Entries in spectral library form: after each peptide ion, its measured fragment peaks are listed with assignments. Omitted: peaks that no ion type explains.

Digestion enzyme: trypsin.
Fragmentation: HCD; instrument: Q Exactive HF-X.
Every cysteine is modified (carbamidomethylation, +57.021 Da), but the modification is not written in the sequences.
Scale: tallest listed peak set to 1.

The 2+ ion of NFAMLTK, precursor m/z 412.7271
104.055   0.14 = imm(M)
120.083   1.00 = imm(F)
129.104   0.68 = y1-H2O
130.088   0.16 = y1-NH3
147.115   0.32 = y1
230.153   0.10 = y2-H2O
234.127   0.88 = a2
245.096   0.10 = b2-NH3
248.164   0.49 = y2
262.123   0.16 = b2
305.165   0.24 = a3
316.174   0.07 = internal-AML
333.160   0.07 = b3
361.249   0.35 = y3
492.292   0.55 = y4
563.330   0.80 = y5
710.401   0.14 = y6
Certainty: firm

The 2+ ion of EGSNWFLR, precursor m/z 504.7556
102.057   0.09 = a1
120.083   1.00 = imm(F)
158.094   0.06 = y1-NH3
159.079   0.15 = a2
159.094   0.14 = imm(W)
169.063   0.12 = b2-H2O
175.122   0.70 = y1
187.074   0.07 = b2
288.207   0.44 = y2
370.141   0.12 = b4-H2O
435.278   0.74 = y3
556.222   0.13 = b5-H2O
621.362   0.37 = y4
735.402   0.12 = y5
822.435   0.10 = y6
879.455   0.09 = y7
Certainty: firm

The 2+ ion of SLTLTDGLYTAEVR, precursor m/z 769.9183
136.078   0.07 = imm(Y)
173.131   0.69 = a2
175.122   0.18 = y1
187.147   0.42 = internal-LT-CO
197.131   0.07 = internal-LT-H2O
201.126   0.66 = b2
215.142   0.36 = internal-LT
217.086   0.03 = internal-TD
229.121   0.05 = internal-EV
274.108   0.04 = internal-TDG
274.191   0.28 = y2
284.165   0.76 = b3-H2O
286.143   0.06 = internal-DGL
298.180   0.07 = internal-TLT-H2O
302.175   0.72 = b3
316.191   0.09 = internal-TLT
387.194   0.04 = internal-LTDG
387.264   0.03 = a4
397.250   0.27 = b4-H2O
403.234   0.11 = y3
415.262   0.07 = b4
431.220   0.05 = internal-TLTD
474.276   0.15 = y4
516.312   0.06 = b5
575.323   0.34 = y5
613.326   0.04 = b6-H2O
660.853   0.11 = y12-H2O(2+)
670.350   0.06 = b7-H2O
738.388   0.65 = y6
760.911   0.03 = p-H2O(2+)
761.414   0.05 = p-H2O(2+) M+1
851.474   0.14 = y7
908.496   0.66 = y8
1023.525   0.67 = y9
1106.565   0.06 = y10-H2O
1124.573   1.00 = y10
1237.660   0.25 = y11
1338.711   0.18 = y12
Certainty: firm

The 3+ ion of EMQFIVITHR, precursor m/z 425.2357
101.073   0.35 = imm(Q)
104.055   0.11 = imm(M)
120.083   0.49 = imm(F)
175.122   0.30 = y1
233.099   0.22 = a2
243.083   0.25 = b2-H2O
263.662   0.16 = y4(2+)
312.182   0.16 = y2
313.198   0.27 = y5(2+)
369.741   0.14 = y6(2+)
371.143   0.42 = b3-H2O
389.155   0.08 = b3
413.231   1.00 = y3
443.274   0.17 = y7(2+)
498.300   0.27 = y8-H2O(2+)
498.795   0.28 = y8-NH3(2+)
518.211   0.10 = b4-H2O
526.318   0.99 = y4
536.224   0.07 = b4
625.387   0.94 = y5
738.471   0.21 = y6
Certainty: firm